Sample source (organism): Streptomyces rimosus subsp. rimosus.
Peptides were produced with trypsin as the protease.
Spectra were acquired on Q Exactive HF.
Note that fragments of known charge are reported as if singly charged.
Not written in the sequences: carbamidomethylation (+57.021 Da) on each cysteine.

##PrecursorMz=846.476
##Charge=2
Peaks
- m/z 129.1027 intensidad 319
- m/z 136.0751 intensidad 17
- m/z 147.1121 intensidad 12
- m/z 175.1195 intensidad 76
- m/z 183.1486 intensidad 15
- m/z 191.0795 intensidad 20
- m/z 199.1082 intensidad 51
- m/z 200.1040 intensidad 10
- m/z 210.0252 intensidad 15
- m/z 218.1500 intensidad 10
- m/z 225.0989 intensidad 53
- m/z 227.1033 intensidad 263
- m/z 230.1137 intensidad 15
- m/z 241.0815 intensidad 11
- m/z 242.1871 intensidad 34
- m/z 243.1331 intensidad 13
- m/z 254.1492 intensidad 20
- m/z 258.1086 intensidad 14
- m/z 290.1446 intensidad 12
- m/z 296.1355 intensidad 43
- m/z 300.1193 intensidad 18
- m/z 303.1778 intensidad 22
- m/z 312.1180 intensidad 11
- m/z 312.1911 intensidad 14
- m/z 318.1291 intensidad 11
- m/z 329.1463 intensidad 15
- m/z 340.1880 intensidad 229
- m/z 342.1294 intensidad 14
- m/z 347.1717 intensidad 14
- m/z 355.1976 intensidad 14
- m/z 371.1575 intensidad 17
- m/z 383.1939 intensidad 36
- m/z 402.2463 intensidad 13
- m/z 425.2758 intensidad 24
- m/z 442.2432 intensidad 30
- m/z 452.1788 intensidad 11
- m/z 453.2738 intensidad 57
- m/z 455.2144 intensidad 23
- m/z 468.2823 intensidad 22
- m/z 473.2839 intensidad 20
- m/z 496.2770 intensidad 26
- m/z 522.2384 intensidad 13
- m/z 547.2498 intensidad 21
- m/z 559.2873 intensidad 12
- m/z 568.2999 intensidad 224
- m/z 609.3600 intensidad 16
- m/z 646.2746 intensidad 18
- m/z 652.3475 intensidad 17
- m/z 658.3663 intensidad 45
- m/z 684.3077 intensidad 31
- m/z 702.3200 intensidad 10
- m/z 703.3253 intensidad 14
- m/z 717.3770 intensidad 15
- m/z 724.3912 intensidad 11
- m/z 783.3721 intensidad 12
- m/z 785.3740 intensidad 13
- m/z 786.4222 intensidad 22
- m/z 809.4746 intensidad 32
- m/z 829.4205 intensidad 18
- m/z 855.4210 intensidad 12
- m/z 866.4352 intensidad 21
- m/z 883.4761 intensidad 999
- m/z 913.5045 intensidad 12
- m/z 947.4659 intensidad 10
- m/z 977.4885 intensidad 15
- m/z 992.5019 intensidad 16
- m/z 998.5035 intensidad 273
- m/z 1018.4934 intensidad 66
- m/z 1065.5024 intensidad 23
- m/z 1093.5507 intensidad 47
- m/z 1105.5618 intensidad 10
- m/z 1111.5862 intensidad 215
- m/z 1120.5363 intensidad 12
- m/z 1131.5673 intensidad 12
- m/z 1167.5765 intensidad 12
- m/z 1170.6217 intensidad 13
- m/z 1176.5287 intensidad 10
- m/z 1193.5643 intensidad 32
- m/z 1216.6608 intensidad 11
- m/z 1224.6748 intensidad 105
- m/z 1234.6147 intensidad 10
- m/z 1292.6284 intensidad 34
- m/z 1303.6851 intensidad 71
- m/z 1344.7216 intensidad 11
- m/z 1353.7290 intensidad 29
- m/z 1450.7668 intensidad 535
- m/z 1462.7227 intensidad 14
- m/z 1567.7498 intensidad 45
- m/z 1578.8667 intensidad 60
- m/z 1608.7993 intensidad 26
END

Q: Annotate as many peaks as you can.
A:
y1 +R	175.1195
y2 +Q	303.1778
y3 +V	402.2463
y4 +A	473.2839
y6 +GQ	658.3663
y7 +Q	786.4222
y8 +P	883.4761
y8^2	442.2432
y9 +D	998.5035
y10 +L	1111.5862
y11 +I	1224.6748
y13 +PE	1450.7668
y14 +K	1578.8667
b2 +LK	242.1871
b4 +PE	468.2823
b7 +ILD	809.4746
y13-17^2	717.3770
internal PE-28	199.1082
internal QA	200.1040
internal PE	227.1033
internal EI	243.1331
internal PEI	340.1880
internal KPE	355.1976
internal PEIL	453.2738
internal PEILD	568.2999

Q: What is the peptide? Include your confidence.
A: LKPEILDPQGQAVQR - 0.99

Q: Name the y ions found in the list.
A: y1, y2, y3, y4, y6, y7, y8, y9, y10, y11, y13 and y14.

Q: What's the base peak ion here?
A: It is y8 at m/z 883.4761: the last 8 residues (PQGQAVQR), charge 1+.